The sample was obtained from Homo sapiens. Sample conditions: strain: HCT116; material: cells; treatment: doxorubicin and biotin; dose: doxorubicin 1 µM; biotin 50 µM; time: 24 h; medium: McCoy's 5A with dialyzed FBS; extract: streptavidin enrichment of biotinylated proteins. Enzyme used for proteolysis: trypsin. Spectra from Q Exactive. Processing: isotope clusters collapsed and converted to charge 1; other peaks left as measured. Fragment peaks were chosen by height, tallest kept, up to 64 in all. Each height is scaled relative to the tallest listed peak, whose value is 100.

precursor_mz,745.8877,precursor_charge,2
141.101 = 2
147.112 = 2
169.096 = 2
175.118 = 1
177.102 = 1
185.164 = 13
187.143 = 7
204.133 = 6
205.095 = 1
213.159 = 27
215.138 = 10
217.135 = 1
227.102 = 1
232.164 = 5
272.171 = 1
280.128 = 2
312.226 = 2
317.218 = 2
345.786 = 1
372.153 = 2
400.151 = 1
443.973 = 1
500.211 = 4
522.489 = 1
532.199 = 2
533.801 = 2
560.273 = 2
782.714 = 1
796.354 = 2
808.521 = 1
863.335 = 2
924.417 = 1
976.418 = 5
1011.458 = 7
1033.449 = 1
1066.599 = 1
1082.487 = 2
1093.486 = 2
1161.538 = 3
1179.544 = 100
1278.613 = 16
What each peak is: internal PA-CO at 141.101, y1 at 147.112, internal PA at 169.096, a2 at 185.164, y2 at 204.133, b2 at 213.159, b3 at 312.226, y3 at 317.218, y7 at 796.354, y8 at 924.417, y9 at 1011.458, y10 at 1082.487, y11-H2O at 1161.538, y11 at 1179.544, y12 at 1278.613
Peptide call: LVVPASQC[+119.0041]GSLIGK
Assignment confidence: 85%
Modified residues: cysteinylation on C8
Calculated monoisotopic mass: 1489.7633 Da
Mass error: -1.6 ppm
Share of listed intensity explained: 75%
Cleavages seen: 9 of 13
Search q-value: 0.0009
Observed mass: 1489.761 Da
Residues whose order the peaks leave open: L1-V2, C8-L11